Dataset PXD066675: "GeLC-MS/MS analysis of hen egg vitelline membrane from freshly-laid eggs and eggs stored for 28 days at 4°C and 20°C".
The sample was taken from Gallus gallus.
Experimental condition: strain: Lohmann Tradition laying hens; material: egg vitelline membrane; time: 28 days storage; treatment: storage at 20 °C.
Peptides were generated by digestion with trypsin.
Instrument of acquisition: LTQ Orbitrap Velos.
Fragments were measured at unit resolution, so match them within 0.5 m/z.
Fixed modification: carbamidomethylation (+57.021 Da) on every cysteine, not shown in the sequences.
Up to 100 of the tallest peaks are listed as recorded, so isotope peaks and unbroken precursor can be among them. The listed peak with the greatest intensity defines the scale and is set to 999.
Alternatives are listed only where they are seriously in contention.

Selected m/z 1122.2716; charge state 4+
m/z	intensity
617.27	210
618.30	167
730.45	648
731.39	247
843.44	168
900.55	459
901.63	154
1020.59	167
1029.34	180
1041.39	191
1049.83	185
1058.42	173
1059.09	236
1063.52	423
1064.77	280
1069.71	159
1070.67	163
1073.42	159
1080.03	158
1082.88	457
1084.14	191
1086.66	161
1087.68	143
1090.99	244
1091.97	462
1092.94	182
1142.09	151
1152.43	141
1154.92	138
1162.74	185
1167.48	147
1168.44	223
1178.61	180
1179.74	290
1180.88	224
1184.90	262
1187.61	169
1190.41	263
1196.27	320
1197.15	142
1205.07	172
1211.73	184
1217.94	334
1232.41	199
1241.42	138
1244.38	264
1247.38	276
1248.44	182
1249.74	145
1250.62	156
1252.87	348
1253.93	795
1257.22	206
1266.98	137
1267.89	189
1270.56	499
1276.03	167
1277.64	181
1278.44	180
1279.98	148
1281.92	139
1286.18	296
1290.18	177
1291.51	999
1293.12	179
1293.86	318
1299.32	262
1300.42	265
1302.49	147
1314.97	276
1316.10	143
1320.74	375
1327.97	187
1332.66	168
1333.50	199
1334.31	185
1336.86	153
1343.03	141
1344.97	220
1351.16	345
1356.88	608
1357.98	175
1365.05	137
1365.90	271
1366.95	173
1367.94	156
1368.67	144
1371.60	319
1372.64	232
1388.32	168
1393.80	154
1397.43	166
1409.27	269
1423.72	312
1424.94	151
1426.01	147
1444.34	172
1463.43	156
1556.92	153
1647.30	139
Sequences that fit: no confident match
Measured neutral mass: 4485.057 Da